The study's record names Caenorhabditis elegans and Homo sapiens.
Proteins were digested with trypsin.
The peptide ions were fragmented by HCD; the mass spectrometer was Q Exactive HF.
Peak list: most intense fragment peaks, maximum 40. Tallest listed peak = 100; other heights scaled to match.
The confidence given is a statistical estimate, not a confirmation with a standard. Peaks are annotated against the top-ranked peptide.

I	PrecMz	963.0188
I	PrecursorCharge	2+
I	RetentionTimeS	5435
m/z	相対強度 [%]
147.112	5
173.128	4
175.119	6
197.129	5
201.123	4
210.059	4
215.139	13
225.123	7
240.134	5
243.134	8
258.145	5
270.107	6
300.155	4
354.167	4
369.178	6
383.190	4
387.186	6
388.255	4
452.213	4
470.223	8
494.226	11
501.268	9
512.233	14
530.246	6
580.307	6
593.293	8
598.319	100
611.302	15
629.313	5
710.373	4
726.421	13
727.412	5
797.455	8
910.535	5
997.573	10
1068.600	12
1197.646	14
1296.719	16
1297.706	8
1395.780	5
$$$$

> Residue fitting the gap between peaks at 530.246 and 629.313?
Spacing 99.067 -> valine (V), residue mass 99.068.

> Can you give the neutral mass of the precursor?
1924.023 Da; that is (m/z − 1.00728) times 2.

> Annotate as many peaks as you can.
147.112 [y1] | 173.128 [internal-TV-CO] | 201.123 [internal-TV] | 215.139 [a2] | 225.123 [b2-H2O] | 243.134 [b2] | 258.145 [y2-H2O] | 300.155 [internal-LEG] | 354.167 [b3-H2O] | 387.186 [y3-NH3] | 452.213 [internal-PPQE] | 501.268 [y4] | 512.233 [b5-H2O] | 530.246 [b5] | 580.307 [y5-H2O] | 598.319 [y5] | 611.302 [b6-H2O] | 629.313 [b6] | 710.373 [b7-H2O] | 726.421 [y6] | 797.455 [y7] | 910.535 [y8] | 997.573 [y9] | 1068.600 [y10] | 1197.646 [y11] | 1296.719 [y12] | 1395.780 [y13]

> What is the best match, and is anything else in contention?
1. ELEGTVVEASLAKPPQEK (99%)

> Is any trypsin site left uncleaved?
No missed cleavages.